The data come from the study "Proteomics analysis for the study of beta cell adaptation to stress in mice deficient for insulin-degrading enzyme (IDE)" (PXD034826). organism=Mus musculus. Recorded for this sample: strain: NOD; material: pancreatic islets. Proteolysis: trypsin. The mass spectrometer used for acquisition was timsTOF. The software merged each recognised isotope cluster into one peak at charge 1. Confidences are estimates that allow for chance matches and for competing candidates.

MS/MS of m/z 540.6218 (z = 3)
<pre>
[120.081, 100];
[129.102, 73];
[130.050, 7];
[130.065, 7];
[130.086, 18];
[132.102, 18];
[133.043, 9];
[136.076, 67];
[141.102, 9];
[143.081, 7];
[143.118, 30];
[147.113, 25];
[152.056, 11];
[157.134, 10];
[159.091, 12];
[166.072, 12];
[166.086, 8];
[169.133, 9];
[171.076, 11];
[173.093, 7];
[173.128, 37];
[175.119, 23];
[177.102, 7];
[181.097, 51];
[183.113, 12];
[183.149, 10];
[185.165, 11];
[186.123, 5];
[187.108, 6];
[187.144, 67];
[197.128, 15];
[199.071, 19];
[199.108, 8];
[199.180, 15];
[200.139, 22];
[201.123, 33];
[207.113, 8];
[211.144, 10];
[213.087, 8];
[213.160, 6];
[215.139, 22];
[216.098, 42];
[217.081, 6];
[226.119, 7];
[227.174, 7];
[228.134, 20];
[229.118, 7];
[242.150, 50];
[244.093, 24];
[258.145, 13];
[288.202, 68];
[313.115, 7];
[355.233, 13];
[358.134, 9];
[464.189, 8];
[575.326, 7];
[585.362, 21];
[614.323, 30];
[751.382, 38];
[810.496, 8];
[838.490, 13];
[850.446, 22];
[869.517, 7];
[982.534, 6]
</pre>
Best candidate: (cam)-GENLSLVVHGPGDIR
ID confidence: 55%
Could also be: GE(cam)NLSLVVHGPGDIR - 10%
Observed mass: 1618.844 Da
Ion assignments under the best match: 175.119 y1+, 288.202 y2+, 614.323 y6+, 751.382 y7+, 850.446 y8+, 575.326 y11++, 244.093 b2+, 358.134 b3+, 216.098 a2+